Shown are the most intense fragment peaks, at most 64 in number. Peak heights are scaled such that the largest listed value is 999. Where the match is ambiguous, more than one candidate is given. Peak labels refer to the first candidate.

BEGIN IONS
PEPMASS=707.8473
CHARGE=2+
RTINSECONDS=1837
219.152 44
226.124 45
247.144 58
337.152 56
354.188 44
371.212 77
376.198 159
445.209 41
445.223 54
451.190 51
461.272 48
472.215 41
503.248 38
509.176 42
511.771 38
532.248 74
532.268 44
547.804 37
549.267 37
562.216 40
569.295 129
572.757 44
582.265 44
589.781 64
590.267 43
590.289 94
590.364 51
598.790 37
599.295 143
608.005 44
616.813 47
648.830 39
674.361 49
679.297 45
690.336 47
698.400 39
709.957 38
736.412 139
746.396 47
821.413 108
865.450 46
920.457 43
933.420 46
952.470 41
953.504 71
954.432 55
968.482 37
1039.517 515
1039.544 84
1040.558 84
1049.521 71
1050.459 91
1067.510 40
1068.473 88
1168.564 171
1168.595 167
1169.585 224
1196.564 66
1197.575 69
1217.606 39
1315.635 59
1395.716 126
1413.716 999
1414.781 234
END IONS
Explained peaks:
- y(4), 461.272
- y(6) +FQ, 736.412
- y(7) +E, 865.450
- y(8) +S, 952.470
- y(9) +S, 1039.517
- y(10) +E, 1168.564
- y(11) +F, 1315.635
- b(2) +VF, 247.144
- b(3) +E, 376.198
- b(6) +SSE, 679.297
- b(8) +FQ, 954.432
- b(9) +N, 1068.473
- b(10) +K, 1196.564
- b(10)(2+), 598.790
- b(4)-H2O, 445.209
- b(5)-H2O, 532.248
- b(9)-H2O, 1050.459
- b(10)-H2O(2+), 589.781
- b(10)-NH3(2+), 590.267
- a(2), 219.152
- internal FESS, 451.190
- b(10) isotope, 1197.575
Peptide call: VFESSEFQNKVT
Est. probability: 99%
Elemental formula: C63H95N15O22
Theoretical neutral mass: 1413.6776 Da
Intensity explained: 34%
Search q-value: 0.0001
Neutral mass: 1413.680 Da
Order not shown by the fragments: F7-Q8, V11-T12

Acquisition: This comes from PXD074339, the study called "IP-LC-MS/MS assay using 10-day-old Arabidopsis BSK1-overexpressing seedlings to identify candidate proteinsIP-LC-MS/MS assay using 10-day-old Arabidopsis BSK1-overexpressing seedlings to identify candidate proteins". Sample species: Arabidopsis thaliana. The sample: material: seedlings; time: 10 days; extract: anti-GFP immunoprecipitation. The digesting enzyme was trypsin. Note that the data were acquired on timsTOF Pro with CID fragmentation.